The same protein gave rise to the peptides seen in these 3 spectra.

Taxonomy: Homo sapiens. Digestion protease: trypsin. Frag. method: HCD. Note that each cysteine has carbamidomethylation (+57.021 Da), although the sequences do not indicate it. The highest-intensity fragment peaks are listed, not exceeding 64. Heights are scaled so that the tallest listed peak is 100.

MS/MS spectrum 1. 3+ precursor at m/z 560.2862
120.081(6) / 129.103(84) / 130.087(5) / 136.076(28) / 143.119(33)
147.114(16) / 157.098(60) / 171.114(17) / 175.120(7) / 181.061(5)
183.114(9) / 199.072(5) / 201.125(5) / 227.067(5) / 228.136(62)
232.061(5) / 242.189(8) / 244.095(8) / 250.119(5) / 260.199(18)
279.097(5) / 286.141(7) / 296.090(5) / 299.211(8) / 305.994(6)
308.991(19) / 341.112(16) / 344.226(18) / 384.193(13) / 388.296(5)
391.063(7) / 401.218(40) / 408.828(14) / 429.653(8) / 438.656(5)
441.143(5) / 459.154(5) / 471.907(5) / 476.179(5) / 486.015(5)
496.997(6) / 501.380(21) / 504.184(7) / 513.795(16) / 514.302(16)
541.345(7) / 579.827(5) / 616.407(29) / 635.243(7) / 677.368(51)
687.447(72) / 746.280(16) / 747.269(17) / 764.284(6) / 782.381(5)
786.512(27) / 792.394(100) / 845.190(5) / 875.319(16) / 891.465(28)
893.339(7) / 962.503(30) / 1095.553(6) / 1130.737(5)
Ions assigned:
* 147.114 = y1 +K
* 260.199 = y2 +I
* 388.296 = y3 +K
* 501.380 = y4 +L
* 616.407 = y5 +D
* 687.447 = y6 +A
* 344.226 = y6++
* 786.512 = y7 +V
* 579.827 = y10++ +NEE
* 244.095 = b2 +QD
* 635.243 = b5 +NYN
* 764.284 = b6 +E
* 893.339 = b7 +E
* 129.103 = y1-H2O
* 130.087 = y1-NH3
* 242.189 = y2-H2O
* 513.795 = y9-H2O++
* 227.067 = b2-NH3
* 341.112 = b3-NH3
* 746.280 = b6-H2O
* 747.269 = b6-NH3
* 875.319 = b7-H2O
* 286.141 = VAD internal
* 136.076 = imm. Y
Possible peptides:
1. QDNYNEEVADLKIK (confidence 99%)

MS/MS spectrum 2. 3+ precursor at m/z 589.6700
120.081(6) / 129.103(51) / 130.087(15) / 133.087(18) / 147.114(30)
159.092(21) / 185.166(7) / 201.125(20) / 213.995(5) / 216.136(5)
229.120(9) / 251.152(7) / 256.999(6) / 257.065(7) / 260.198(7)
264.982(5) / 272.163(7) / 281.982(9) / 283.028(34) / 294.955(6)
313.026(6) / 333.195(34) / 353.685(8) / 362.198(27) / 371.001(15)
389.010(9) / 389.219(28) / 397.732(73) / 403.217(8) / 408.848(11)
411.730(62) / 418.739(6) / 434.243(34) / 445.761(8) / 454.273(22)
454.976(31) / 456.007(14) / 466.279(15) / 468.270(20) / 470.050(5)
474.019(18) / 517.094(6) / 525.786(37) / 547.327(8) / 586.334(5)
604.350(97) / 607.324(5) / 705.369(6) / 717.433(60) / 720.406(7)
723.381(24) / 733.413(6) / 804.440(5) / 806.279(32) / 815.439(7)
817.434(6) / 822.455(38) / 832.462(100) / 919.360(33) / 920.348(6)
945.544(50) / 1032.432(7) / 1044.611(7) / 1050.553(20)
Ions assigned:
* 147.114 = y1 +K
* 333.195 = y2 +W
* 434.243 = y3 +T
* 547.327 = y4 +L
* 604.350 = y5 +G
* 717.433 = y6 +L
* 832.462 = y7 +D
* 945.544 = y8 +L
* 1044.611 = y9 +V
* 216.136 = b2 +SK
* 466.279 = b4 +LH
* 723.381 = b6 +EQ
* 362.198 = b6++
* 822.455 = b7 +V
* 411.730 = b7++
* 468.270 = b8++ +L
* 1050.553 = b9 +D
* 525.786 = b9++
* 129.103 = y1-H2O
* 130.087 = y1-NH3
* 586.334 = y5-H2O
* 815.439 = y7-NH3
* 705.369 = b6-H2O
* 353.685 = b6-NH3++
* 804.440 = b7-H2O
* 403.217 = b7-NH3++
* 201.125 = LD-CO internal
* 229.120 = LD internal
* 251.152 = LH internal
* 272.163 = GLT internal
* 159.092 = imm. W
Possible peptides:
1. SKLHEQVLDLGLTWK (confidence 99%)

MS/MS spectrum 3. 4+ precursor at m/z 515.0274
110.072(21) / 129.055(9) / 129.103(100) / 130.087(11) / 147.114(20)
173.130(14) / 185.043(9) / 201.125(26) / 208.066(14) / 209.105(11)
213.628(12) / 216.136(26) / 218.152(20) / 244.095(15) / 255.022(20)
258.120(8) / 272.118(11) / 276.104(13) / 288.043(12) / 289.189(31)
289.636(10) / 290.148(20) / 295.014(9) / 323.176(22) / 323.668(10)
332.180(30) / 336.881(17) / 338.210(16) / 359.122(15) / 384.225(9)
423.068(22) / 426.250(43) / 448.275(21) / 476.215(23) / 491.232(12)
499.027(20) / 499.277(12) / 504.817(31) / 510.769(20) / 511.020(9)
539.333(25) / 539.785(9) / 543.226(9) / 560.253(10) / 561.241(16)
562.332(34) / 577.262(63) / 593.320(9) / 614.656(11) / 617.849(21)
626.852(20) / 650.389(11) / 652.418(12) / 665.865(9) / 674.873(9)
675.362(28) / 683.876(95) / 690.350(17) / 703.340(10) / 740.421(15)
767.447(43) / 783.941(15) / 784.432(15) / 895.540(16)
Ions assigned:
* 147.114 = y1 +K
* 218.152 = y2 +A
* 289.189 = y3 +A
* 426.250 = y4 +H
* 213.628 = y4++
* 539.333 = y5 +L
* 652.418 = y6 +I
* 767.447 = y7 +D
* 384.225 = y7++
* 895.540 = y8 +K
* 448.275 = y8++
* 504.817 = y9++ +L
* 336.881 = y9+++
* 562.332 = y10++ +D
* 626.852 = y11++ +E
* 683.876 = y12++ +N
* 740.421 = y13++ +I
* 783.941 = y14++ +S
* 614.656 = y16+++ +M[+15.9949]Q
* 216.136 = b2 +SK
* 491.232 = b4 +M[+15.9949]Q
* 289.636 = b5++ +S
* 703.340 = b12++
* 129.103 = y1-H2O
* 130.087 = y1-NH3
* 201.125 = y2-NH3
* 617.849 = y11-H2O++
* 674.873 = y12-H2O++
* 675.362 = y12-NH3++
* 560.253 = b5-H2O
* 561.241 = b5-NH3
* 499.027 = parent-CH4SO++++
* 510.769 = parent-NH3++++
* 209.105 = HA internal
* 244.095 = NE internal
* 276.104 = M[+15.9949]Q internal
* 359.122 = NED internal
* 110.072 = imm. H
* 499.277 = parent-CH4SO++++ M+1
* 511.020 = parent-NH3++++ M+1
Possible peptides:
1. SKM[+15.9949]QSINEDLKDILHAAK (confidence 99%)

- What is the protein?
  Activating signal cointegrator 1 complex subunit 3 (ASCC3, Q8N3C0).